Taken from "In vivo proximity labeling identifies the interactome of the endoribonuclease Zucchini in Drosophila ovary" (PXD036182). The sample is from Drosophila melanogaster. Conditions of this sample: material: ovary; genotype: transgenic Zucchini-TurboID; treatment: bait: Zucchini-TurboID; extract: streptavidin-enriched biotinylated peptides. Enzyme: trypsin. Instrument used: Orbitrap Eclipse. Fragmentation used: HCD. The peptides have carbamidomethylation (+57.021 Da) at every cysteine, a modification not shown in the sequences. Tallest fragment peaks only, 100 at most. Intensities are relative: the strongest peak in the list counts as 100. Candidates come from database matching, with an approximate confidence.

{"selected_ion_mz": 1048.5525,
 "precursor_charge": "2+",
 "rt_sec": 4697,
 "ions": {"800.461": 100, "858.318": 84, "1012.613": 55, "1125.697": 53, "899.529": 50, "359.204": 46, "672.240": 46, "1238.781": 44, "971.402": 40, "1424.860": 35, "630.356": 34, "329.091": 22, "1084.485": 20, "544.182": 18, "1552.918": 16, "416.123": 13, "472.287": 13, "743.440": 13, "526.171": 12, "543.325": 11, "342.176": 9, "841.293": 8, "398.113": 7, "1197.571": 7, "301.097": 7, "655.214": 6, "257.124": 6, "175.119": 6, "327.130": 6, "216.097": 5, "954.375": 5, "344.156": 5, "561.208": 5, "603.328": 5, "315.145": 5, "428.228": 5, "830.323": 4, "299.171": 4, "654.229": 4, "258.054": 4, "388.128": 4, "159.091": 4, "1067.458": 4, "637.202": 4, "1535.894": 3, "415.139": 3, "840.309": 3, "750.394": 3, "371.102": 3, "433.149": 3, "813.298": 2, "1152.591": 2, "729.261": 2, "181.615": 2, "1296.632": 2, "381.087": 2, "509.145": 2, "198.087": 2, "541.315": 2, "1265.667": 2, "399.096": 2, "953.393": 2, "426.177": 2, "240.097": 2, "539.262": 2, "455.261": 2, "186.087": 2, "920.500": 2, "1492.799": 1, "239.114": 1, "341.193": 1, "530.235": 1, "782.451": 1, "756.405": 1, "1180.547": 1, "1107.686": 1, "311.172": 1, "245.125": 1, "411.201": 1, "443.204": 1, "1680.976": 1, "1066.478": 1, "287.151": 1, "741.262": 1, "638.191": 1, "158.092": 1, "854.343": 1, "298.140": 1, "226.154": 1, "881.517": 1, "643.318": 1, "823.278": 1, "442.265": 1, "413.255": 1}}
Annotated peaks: 175.119 is y1, 359.204 is y3, 472.287 is y4, 543.325 is y5, 630.356 is y6, 743.440 is y7, 800.461 is y8, 899.529 is y9, 1012.613 is y10, 1125.697 is y11, 1238.781 is y12, 1424.860 is y13, 1552.918 is y14, 1680.976 is y15, 258.054 is b2, 329.091 is b3, 416.123 is b4, 544.182 is b5, 672.240 is b6, 858.318 is b7, 971.402 is b8, 1084.485 is b9, 1197.571 is b10, 1296.632 is b11, 158.092 is y1-NH3, 245.125 is y2-NH3, 341.193 is y3-H2O, 342.176 is y3-NH3, 455.261 is y4-NH3, 782.451 is y8-H2O, 881.517 is y9-H2O, 1107.686 is y11-H2O, 1535.894 is y14-NH3, 398.113 is b4-H2O, 399.096 is b4-NH3, 526.171 is b5-H2O, 654.229 is b6-H2O, 655.214 is b6-NH3, 840.309 is b7-H2O, 841.293 is b7-NH3, 953.393 is b8-H2O, 954.375 is b8-NH3, 1066.478 is b9-H2O, 1067.458 is b9-NH3, 1180.547 is b10-NH3, 301.097 is a3, 388.128 is a4, 830.323 is a7, 198.087 is internal SQ-H2O, 216.097 is internal SQ, 257.124 is internal QQ, 287.151 is internal QW-CO, 315.145 is internal QW, 344.156 is internal SQQ, 413.255 is internal WLL, 428.228 is internal QWL, 443.204 is internal QQW, 530.235 is internal SQQW, 541.315 is internal QWLL, 159.091 is imm W
Possible peptides:
* CN[Ammonia-loss]ASQQWLLLVGISALPSR [75%]
Measured neutral mass: 2095.090 Da